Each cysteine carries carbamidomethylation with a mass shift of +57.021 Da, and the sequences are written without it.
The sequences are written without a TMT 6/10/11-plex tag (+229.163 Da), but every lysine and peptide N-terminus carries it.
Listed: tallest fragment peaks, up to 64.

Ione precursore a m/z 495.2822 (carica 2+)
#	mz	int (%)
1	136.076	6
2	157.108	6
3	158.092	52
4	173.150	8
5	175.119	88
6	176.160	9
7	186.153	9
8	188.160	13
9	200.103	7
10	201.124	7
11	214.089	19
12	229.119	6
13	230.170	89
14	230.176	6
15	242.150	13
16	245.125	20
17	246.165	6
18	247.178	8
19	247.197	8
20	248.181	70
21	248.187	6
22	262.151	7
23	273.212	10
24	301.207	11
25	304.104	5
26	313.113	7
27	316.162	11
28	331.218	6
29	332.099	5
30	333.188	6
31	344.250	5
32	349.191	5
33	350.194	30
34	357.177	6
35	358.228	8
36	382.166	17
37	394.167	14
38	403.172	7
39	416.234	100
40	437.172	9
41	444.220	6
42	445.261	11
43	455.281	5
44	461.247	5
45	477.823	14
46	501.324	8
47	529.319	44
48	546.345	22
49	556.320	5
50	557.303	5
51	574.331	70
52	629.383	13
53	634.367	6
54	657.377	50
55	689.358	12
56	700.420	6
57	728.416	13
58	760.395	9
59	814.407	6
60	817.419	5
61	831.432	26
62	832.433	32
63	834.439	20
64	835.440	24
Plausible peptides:
  ADLQASR, secure, 99%
Elemental formula: C38[13C]4H73N12[15N]O14 | Precursor mass error: -0.6 ppm | Explained intensity: 59% | From protein: Macoilin (Maco1, Q7TQE6) | Residues: 395-401 | Protein's organism: Mus musculus
Fragment matches:
b2+	416.234
intact tag	230.170
y1+	175.119
y5+	574.331
y1-NH3+	158.092
b4+	657.377
b3+	529.319
y2-NH3+	245.125
int. LQ	242.150
a4+	629.383
b5+	728.416
y6+	689.358
y3-NH3+	316.162
b1+	301.207
a1+	273.212
a3+	501.324
int. DL-CO	201.124
y2+	262.151
int. QA	200.103
int. DL	229.119
y1-H2O+	157.108
int. DLQ	357.177
y4-NH3+	444.220
y3+	333.188
a5+	700.420
y5-NH3+	557.303
y5-H2O+	556.320
y4+	461.247

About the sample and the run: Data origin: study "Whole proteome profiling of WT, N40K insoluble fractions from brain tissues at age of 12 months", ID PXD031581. This sample is of Mus musculus origin. Proteolysis was carried out with trypsin. The fragmentation method was HCD, and the measurements were made on Q Exactive HF.